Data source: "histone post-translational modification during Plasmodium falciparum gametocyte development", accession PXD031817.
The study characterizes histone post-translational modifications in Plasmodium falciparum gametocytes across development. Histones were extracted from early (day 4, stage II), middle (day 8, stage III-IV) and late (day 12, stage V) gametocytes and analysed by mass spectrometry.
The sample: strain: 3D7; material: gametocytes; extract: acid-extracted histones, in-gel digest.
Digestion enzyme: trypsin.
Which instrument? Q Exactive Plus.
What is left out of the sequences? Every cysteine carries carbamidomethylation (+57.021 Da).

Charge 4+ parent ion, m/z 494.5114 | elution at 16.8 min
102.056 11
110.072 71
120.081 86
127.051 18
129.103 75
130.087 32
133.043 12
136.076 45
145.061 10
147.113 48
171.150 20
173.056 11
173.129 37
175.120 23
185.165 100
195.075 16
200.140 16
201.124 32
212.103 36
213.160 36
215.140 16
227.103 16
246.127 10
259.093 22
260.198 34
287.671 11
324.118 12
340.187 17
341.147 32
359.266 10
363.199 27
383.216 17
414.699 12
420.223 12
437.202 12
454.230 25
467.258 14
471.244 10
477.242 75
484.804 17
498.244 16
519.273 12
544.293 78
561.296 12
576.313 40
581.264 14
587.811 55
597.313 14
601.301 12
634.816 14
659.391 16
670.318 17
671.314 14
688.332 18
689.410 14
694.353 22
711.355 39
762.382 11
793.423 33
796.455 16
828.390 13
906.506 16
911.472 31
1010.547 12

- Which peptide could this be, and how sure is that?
  1. NPEIFSISPGHHHYVLK, 99%

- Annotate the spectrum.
  immonium E: 102.056
immonium H: 110.072
immonium F: 120.081
y1-H2O: 129.103
y1-NH3: 130.087
immonium Y: 136.076
y1: 147.113
SI-CO internal: 173.129
VL-CO internal: 185.165
b2-NH3: 195.075
SI internal: 201.124
b2: 212.103
VL internal: 213.160
PE internal: 227.103
y2: 260.198
b3-NH3: 324.118
PEI internal: 340.187
b3: 341.147
y3: 359.266
y9+++: 363.199
b4-NH3: 437.202
b4: 454.230
y7++: 467.258
y9++: 544.293
y10++: 587.811
b5: 601.301
y5: 659.391
b6-H2O: 670.318
b6: 688.332
y6: 796.455

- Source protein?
  LCCL domain-containing protein (PF3D7_1451600, Q8IKW0), residues 638 to 654.

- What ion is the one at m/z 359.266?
  At m/z 359.266 the ion is y3, which denotes the last 3 residues (VLK), charge 1+.

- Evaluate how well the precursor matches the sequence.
  The m/z calculates to 494.5101, so the error is +2.7 ppm.